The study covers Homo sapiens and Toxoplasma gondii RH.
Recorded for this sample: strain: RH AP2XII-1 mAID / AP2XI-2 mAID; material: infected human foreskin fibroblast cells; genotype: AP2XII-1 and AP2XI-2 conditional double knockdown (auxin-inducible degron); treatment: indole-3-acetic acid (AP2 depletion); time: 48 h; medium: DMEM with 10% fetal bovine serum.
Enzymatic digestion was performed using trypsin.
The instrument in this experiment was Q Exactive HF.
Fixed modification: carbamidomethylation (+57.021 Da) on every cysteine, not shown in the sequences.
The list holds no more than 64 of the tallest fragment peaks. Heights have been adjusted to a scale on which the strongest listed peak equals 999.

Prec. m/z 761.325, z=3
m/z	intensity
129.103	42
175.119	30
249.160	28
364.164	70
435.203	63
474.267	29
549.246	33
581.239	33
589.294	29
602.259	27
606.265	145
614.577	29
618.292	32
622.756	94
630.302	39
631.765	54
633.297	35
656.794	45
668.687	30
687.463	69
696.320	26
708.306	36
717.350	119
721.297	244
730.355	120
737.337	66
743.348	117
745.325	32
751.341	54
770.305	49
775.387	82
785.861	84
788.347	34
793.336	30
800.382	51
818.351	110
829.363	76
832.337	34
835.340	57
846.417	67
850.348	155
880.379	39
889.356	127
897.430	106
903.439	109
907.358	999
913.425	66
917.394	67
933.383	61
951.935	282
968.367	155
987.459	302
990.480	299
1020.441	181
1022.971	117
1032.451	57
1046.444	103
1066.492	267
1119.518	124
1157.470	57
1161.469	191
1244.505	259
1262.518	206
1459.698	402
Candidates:
1) LYKDDH[Oxidation]EEDTIGEDGNACGK: weak, 50%
Assignments: 364.164 y3, 435.203 y4, 549.246 y5, 606.265 y6, 721.297 y7, 907.358 y9, 1020.441 y10, 917.394 b7, 1046.444 b8, 1161.469 b9, 581.239 b9^2, 1262.518 b10, 631.765 b10^2, 129.103 y1-18, 832.337 y8-18, 889.356 y9-18, 1244.505 b10-18, 622.756 b10-18^2, 708.306 b12-17^2, 249.160 a2